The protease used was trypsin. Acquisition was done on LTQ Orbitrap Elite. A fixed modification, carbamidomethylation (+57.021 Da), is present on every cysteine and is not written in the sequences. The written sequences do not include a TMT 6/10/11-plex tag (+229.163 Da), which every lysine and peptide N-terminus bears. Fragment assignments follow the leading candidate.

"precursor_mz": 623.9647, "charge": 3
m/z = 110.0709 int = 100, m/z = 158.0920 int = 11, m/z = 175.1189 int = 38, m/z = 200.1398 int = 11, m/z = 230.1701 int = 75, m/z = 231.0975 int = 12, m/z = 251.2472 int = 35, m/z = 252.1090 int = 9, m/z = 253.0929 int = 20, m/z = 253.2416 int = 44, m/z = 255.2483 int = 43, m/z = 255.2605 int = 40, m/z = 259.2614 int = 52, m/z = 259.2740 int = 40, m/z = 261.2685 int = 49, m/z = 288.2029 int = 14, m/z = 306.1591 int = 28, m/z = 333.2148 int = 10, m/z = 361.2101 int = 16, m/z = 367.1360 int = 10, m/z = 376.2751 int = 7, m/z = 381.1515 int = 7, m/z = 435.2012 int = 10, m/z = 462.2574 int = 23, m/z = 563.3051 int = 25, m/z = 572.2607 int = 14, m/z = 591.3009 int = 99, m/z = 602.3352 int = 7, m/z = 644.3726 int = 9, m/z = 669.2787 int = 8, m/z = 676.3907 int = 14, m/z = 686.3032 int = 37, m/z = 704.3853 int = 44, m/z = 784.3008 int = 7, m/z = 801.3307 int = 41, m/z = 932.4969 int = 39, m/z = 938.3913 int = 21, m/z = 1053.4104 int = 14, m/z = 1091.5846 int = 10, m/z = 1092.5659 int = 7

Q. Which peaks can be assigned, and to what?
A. 110.0709 = Imm-H, 591.3009 = b3, 230.1701 = intact tag, 704.3853 = b4, 801.3307 = y6, 932.4969 = b6, 175.1189 = y1, 686.3032 = y5, 306.1591 = y2, 563.3051 = a3, 462.2574 = b2, 938.3913 = y7, 253.0929 = int DH, 361.2101 = b1, 1053.4104 = y8, 676.3907 = a4, 572.2607 = y4, 231.0975 = int TE, 158.0920 = y1-NH3, 367.1360 = int HDN, 333.2148 = a1, 435.2012 = y3, 252.1090 = int NH, 669.2787 = y5-NH3, 381.1515 = int NHE, 784.3008 = y6-NH3

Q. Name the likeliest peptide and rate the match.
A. MTELLDHDNHEMR
Match confidence: 99%

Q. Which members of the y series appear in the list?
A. y1, y2, y3, y4, y5, y6, y7 and y8.

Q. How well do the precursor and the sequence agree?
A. +0.6 ppm, based on a calculated m/z of 623.9643.

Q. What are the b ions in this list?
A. b1, b2, b3, b4 and b6.

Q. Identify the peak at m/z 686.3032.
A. The peak at m/z 686.3032 is assigned to y5, which represents the last 5 residues (NHEMR), charge 1+.